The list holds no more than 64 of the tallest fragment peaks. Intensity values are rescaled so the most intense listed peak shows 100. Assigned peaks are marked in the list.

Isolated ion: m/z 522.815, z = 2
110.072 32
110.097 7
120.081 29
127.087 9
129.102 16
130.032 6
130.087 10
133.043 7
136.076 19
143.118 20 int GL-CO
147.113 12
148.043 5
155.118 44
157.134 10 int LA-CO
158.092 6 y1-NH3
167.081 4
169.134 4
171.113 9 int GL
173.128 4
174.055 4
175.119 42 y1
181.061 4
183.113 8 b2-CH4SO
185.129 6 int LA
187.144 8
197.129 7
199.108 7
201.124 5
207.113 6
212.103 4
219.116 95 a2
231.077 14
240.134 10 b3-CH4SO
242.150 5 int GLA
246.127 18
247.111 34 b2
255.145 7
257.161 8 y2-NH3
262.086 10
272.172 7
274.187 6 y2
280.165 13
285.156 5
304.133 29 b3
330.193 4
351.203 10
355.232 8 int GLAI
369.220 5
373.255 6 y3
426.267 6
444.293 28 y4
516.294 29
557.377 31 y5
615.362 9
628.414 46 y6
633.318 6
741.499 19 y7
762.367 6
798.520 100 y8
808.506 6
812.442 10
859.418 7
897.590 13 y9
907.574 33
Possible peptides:
1. M(+15.99)VGLAIAVVR, probability 0.99
Molecular formula: C46H85N13O12S | Observed mass: 1043.615 Da | Residues the ladder does not order: none

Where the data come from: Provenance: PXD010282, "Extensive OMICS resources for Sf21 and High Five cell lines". Species listed for the study: Spodoptera frugiperda and Trichoplusia ni. Sample conditions: strain: Sf21; material: cells; extract: tryptic peptides, high pH reversed-phase prefractionated; method: MaxQuant Andromeda peak list, HCD FTMS. The protein sample was treated with trypsin for digestion. Fragment m/z values are singly charged equivalents where a charge could be assigned, and as recorded otherwise.